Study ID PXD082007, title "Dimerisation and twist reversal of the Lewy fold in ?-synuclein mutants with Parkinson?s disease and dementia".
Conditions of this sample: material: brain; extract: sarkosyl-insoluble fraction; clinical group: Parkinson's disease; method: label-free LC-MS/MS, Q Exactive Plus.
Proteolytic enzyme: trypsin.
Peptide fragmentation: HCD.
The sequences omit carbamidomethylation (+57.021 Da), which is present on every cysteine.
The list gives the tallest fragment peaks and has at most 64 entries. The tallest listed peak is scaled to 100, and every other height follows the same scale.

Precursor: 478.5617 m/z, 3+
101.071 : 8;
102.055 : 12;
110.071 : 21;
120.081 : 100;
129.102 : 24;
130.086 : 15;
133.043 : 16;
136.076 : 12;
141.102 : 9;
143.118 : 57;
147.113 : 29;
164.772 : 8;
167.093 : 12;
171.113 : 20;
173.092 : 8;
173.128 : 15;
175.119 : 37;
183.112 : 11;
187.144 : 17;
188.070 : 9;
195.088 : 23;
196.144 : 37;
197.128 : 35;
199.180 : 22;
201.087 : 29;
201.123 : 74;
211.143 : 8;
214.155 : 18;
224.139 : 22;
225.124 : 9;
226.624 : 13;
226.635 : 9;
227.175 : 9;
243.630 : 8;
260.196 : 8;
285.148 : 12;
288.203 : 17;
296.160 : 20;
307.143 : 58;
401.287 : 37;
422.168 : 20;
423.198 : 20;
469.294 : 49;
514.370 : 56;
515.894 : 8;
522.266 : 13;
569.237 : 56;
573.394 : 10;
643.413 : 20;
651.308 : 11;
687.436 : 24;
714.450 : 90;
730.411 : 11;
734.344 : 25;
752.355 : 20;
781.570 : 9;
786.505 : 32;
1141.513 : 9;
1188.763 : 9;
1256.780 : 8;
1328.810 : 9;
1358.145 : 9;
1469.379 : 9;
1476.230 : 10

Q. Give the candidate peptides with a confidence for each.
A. DLGHVETIFDCK
Probability: 99%

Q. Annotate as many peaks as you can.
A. 147.113 is y_1 | 307.143 is y_2 | 422.168 is y_3 | 569.237 is y_4 | 423.198 is b_4 | 522.266 is b_5 | 651.308 is b_6 | 752.355 is b_7 | 129.102 is y_1-H2O | 130.086 is y_1-NH3 | 734.344 is b_7-H2O | 201.123 is a_2 | 102.055 is E immonium | 110.071 is H immonium | 120.081 is F immonium | 133.043 is C(cam) immonium

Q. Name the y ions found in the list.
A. y1, y2, y3 and y4.